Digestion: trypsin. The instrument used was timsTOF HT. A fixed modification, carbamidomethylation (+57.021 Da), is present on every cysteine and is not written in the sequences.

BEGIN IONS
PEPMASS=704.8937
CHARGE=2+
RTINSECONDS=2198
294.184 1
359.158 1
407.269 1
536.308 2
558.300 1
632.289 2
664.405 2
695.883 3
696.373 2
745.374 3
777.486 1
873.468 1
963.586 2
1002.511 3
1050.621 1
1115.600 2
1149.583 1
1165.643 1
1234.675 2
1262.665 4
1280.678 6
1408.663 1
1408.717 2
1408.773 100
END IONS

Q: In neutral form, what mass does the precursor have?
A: A neutral mass of 1407.773 Da follows from (m/z − 1.00728) × 2.

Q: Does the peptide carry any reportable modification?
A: No modification to report.

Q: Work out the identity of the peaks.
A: {"y2": 294.18, "y3": 407.27, "y4": 536.31, "y5": 664.41, "y6": 777.49, "y8": 963.59, "y9": 1050.62, "y10": 1165.64, "y11": 1280.68, "b3": 359.16, "b6": 632.29, "b7": 745.37, "b8": 873.47, "b9": 1002.51, "b10": 1115.60, "b10^2+": 558.30, "b11": 1262.67, "a11": 1234.68, "precursor-18^2+": 695.88, "precursor-17^2+": 696.37, "precursor": 1408.77}

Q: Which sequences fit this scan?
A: KDDSSVIKEIFK (99%)

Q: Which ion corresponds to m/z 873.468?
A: Ion b8 is the peak at m/z 873.468: the first 8 residues (KDDSSVIK), charge 1+.

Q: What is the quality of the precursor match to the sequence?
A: Computed m/z 704.8877, giving +8.4 ppm error.